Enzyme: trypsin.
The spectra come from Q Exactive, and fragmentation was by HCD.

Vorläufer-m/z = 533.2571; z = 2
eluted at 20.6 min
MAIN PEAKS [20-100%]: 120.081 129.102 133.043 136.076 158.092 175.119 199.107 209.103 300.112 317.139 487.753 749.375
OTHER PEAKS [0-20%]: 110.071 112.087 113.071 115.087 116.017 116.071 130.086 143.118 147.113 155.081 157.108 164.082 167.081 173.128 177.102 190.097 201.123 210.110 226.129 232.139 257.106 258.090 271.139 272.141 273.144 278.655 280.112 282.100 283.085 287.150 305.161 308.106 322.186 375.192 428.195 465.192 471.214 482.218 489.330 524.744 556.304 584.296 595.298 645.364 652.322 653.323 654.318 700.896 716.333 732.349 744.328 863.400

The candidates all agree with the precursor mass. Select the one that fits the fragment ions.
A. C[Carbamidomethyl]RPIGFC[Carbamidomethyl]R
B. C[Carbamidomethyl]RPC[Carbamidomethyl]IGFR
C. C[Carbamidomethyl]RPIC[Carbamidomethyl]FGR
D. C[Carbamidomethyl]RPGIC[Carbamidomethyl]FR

(D)
Matched b and y fragment ions: 7 for A, 7 for B, 6 for C and 11 for D.

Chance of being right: 99%
Assignments:
  749.375 y6
  300.112 b2-NH3
  175.119 y1
  317.139 b2
  120.081 Imm-F
  133.043 a1
  158.092 y1-NH3
  375.192 y6++
  556.304 a5
  584.296 b5
  652.322 y5
  112.087 Imm-R-NH3
  280.112 internal C[Carbamidomethyl]F-CO
  155.081 internal PG
  524.744 prec-NH3++
  744.328 b6
  322.186 y2
  732.349 y6-NH3
  305.161 y2-NH3
  465.192 y3-NH3
  482.218 y3
  428.195 internal PGIC[Carbamidomethyl]
  471.214 b4
  595.298 y4
  308.106 internal C[Carbamidomethyl]F
  716.333 a6
  157.108 y1-H2O